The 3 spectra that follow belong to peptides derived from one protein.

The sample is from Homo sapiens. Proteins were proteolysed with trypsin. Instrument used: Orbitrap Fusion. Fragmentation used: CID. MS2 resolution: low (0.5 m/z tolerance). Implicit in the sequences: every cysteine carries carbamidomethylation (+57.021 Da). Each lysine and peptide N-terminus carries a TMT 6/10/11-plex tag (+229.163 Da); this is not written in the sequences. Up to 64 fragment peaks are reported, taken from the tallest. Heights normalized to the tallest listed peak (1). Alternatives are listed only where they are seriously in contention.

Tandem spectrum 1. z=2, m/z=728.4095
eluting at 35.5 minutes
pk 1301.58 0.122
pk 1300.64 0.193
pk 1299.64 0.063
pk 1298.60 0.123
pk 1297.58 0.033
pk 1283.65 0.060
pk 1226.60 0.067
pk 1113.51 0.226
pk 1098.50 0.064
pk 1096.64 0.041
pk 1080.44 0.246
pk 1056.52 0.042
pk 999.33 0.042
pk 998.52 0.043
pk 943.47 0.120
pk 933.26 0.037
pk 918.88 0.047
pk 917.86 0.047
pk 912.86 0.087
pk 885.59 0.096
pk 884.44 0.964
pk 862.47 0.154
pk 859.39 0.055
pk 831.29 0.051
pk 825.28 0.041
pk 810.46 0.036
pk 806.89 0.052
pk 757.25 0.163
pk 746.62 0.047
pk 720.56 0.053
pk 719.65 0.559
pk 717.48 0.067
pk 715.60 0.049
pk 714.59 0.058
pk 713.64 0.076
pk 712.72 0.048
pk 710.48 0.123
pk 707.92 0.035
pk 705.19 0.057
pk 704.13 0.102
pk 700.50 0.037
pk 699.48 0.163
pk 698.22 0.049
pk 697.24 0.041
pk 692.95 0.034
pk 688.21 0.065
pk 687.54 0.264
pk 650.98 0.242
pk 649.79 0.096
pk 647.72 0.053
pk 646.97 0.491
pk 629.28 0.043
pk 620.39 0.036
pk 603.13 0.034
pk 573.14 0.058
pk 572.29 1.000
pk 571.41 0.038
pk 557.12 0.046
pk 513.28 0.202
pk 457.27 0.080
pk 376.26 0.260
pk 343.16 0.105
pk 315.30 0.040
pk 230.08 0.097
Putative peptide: INDGQWHK
Estimated probability: 99%
Next best: none found
What each peak is:
m/z 315.30: a1
m/z 343.16: b1
m/z 376.26: y1
m/z 457.27: b2
m/z 513.28: y2
m/z 572.29: b3
m/z 573.14: b3 iso1
m/z 629.28: b4
m/z 699.48: y3
m/z 700.50: y3 iso1
m/z 719.65: precursor-H2O^2+
m/z 757.25: b5
m/z 810.46: y4-NH3
m/z 884.44: y5
m/z 885.59: y5 iso1
m/z 943.47: b6
m/z 1080.44: b7
m/z 1113.51: y7

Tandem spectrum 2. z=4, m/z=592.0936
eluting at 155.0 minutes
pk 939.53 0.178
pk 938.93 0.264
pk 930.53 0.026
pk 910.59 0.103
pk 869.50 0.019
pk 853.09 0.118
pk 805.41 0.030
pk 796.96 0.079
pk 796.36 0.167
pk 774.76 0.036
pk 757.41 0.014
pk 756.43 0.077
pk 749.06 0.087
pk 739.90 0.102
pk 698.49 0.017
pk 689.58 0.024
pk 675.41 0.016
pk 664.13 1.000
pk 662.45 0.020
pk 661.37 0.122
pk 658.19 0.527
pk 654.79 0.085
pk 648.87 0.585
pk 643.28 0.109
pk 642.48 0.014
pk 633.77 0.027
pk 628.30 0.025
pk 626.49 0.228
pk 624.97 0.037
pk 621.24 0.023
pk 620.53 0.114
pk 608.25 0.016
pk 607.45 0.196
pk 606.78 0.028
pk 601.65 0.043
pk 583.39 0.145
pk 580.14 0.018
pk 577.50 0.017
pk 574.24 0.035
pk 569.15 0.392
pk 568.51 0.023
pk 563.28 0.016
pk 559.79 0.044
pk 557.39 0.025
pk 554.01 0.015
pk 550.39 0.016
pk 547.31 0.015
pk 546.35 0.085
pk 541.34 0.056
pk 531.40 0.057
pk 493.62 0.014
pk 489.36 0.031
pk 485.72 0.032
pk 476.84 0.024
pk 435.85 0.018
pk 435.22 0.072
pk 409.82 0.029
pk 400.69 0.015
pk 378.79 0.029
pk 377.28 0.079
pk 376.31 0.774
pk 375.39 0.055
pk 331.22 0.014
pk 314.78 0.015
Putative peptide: DVLAQITELHQNLDGLK
Estimated probability: 99%
Next best: none found
What each peak is:
m/z 376.31: y1
m/z 377.28: y1 iso1
m/z 489.36: y2
m/z 546.35: y3
m/z 547.31: y3 iso1
m/z 557.39: b3
m/z 628.30: b4
m/z 633.77: y9^2+
m/z 643.28: y4-H2O
m/z 661.37: y4
m/z 662.45: y4 iso1
m/z 739.90: b11^2+ or y11-H2O^2+
m/z 749.06: y11^2+
m/z 796.36: b12^2+ or y12-H2O^2+
m/z 805.41: y12^2+
m/z 853.09: b13^2+
m/z 910.59: b14^2+
m/z 938.93: b15^2+

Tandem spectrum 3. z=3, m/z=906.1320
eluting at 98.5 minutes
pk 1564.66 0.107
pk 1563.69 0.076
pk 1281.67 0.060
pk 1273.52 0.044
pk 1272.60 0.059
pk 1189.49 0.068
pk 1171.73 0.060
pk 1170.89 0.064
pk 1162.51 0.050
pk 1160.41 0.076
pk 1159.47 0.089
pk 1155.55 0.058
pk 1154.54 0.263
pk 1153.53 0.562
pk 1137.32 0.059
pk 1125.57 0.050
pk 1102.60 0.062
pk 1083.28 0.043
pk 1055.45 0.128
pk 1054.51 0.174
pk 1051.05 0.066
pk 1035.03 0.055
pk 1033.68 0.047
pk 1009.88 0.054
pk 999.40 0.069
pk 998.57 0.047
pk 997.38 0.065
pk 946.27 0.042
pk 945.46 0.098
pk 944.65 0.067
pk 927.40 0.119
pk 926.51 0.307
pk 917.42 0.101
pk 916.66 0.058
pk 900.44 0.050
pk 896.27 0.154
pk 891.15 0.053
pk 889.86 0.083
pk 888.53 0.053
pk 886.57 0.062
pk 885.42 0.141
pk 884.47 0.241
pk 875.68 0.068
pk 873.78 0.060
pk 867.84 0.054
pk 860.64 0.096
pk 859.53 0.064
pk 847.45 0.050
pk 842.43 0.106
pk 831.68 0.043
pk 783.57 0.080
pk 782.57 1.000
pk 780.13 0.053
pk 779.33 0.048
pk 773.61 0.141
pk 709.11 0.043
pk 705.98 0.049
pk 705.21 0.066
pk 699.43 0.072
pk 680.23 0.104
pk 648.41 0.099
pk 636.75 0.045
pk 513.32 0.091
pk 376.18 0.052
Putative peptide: FTAVYDAGVPGHLCDGQWHK
Estimated probability: 99%
Next best: none found
What each peak is:
m/z 376.18: y1
m/z 513.32: y2
m/z 636.75: y8^2+
m/z 648.41: b4
m/z 699.43: y3
m/z 773.61: y11-H2O^2+
m/z 779.33: b13^2+
m/z 782.57: y11^2+
m/z 859.53: b14^2+
m/z 860.64: y13^2+
m/z 884.47: y5
m/z 885.42: y5 iso1
m/z 896.27: y14^2+
m/z 917.42: b15^2+
m/z 926.51: b6
m/z 927.40: b6 iso1
m/z 945.46: b16^2+
m/z 997.38: b7
m/z 998.57: b7 iso1
m/z 999.40: y6
m/z 1035.03: y16^2+
m/z 1054.51: b8
m/z 1055.45: b8 iso1
m/z 1102.60: b18^2+
m/z 1125.57: a9
m/z 1153.53: b9
m/z 1154.54: b9 iso1
m/z 1159.47: y7
m/z 1160.41: y7 iso1
m/z 1272.60: y8
m/z 1273.52: y8 iso1
m/z 1563.69: y11

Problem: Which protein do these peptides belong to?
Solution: Laminin subunit alpha-2 (LAMA2, P24043).